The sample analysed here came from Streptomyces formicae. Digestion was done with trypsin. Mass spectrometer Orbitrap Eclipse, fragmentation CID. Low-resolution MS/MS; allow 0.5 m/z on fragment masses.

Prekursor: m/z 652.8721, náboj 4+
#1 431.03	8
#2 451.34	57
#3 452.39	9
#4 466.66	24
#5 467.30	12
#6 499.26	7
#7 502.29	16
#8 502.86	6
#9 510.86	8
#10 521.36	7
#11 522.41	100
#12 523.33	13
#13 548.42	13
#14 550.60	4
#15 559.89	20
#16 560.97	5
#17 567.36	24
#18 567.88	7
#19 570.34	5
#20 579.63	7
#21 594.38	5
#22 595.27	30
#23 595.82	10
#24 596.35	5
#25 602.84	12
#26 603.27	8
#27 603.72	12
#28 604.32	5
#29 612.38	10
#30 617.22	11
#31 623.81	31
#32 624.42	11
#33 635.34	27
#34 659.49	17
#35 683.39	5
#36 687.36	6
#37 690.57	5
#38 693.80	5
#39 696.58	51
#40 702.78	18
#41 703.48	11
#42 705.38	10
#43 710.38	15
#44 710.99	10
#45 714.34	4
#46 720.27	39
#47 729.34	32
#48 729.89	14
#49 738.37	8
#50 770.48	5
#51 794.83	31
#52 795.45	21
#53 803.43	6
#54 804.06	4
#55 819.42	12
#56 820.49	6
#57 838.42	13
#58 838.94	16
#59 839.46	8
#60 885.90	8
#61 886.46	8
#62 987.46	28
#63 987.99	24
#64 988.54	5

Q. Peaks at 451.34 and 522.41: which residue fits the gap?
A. gap=71.07; residue=alanine (A); residue mass=71.04

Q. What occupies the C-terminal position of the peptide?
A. Lysine [K].

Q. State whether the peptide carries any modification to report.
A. Yes. Mods: a TMTpro tag on the N-terminus and a TMTpro tag on K20.

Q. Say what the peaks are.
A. 451.34 [y1 +K(+304.21)], 522.41 [y2 +A], 635.34 [y3 +I], 510.86 [y7++], 710.38 [y12++], 819.42 [b4], 623.81 [b9++], 659.49 [b10++ +A], 702.78 [b11++ +S], 738.37 [b12++ +A], 794.83 [b13++ +L], 838.42 [b14++ +S], 987.46 [b17++ +LNA], 729.34 [b12-H2O++], 452.39 [y1 iso1], 523.33 [y2 iso1]

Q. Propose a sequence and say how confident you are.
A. (+304.21)-AWEQIADAGASALSLNAIAK(+304.21) (99%)